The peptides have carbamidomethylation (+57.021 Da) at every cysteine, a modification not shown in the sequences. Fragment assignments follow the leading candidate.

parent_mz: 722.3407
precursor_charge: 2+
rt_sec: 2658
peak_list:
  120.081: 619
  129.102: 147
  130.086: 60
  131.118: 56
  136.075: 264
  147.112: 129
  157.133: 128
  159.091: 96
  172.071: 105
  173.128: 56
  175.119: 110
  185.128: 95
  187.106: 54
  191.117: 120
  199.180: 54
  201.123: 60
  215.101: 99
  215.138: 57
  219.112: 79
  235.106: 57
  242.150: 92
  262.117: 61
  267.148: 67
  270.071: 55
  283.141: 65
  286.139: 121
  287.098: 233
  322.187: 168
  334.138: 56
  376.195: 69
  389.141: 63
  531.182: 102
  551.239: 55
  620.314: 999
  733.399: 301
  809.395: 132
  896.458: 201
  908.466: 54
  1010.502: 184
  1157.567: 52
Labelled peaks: {"Imm-F": 120.081, "Imm-Y": 136.075, "b2": 172.071, "y1": 175.119, "int FN": 262.117, "b3-NH3": 270.071, "b3": 287.098, "y4": 376.195, "b5-NH3": 531.182, "y6": 620.314, "y7": 733.399, "y8": 896.458, "y9": 1010.502, "y10": 1157.567}
ID: GNDFNYLPFGSGR (0.90)
Modifications: none
Formula: C65H90N18O20
Precursor error: +6.2 ppm
Explained intensity: 60%
Bonds covered: 8 of 12
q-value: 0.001
Neutral mass: 1442.667 Da
Residues the ladder does not order: G1-N2, P8-F9, G10-G12

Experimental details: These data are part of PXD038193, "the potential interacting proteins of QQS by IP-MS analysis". This one is from Arabidopsis thaliana. The sample: material: anthers; time: flower stage 12-15; genotype: QQS overexpression (35S:QQS-Flag); extract: anti-FLAG immunoprecipitation. Enzyme: trypsin. Instrument = LTQ; fragmentation = HCD.